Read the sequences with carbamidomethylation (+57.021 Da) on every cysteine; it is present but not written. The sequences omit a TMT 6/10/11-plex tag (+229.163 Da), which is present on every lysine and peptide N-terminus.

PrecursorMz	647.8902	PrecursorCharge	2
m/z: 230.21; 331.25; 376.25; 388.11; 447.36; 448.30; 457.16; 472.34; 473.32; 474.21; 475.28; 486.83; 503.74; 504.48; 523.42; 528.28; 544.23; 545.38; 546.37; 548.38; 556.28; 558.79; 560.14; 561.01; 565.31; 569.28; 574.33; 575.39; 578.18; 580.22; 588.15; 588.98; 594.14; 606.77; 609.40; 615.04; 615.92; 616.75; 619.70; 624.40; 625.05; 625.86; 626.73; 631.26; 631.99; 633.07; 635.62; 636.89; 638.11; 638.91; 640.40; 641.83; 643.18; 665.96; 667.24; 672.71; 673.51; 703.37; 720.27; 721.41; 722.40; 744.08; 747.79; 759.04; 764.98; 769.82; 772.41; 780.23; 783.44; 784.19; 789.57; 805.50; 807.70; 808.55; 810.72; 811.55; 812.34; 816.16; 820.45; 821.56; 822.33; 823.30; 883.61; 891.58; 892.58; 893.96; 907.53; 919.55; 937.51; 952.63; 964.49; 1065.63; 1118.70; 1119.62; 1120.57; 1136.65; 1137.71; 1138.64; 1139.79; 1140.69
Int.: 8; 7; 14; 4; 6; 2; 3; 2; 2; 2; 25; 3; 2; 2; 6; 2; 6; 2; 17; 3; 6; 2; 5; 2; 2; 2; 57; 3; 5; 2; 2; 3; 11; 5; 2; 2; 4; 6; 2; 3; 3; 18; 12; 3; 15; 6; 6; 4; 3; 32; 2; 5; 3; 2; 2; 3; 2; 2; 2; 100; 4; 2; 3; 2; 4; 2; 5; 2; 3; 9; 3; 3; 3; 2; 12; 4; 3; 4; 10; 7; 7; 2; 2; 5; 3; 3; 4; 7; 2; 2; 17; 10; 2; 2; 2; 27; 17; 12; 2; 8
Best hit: ENTFVVK
Probability: 80%
Not ruled out: something else (confidence 20%)
Neutral mass: 1293.766 Da
Identified fragments:
ion	m/z
y1	376.25
y2	475.28
y4	721.41
b2	473.32
b5	820.45
y5-NH3	805.50
b3-H2O	556.28
b4-H2O	703.37
a1	331.25
a3	546.37
b3 or y3	574.33
prec-H2O 2+	638.91
y4 iso1	722.40

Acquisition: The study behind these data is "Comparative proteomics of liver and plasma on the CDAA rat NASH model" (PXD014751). Species sampled: Rattus norvegicus. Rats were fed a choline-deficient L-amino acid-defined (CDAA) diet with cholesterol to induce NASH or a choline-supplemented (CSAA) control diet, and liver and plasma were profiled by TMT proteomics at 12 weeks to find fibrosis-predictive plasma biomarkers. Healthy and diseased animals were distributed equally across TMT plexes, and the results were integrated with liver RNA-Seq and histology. Sample details: strain: Han Wistar (RjHan:WI); time: 12 weeks on diet; diet: CDAA and CSAA animals mixed in one TMT plex. Enzyme used for proteolysis: trypsin. Acquisition: CID on Orbitrap Fusion Lumos. Fragment m/z values are accurate only to about 0.5.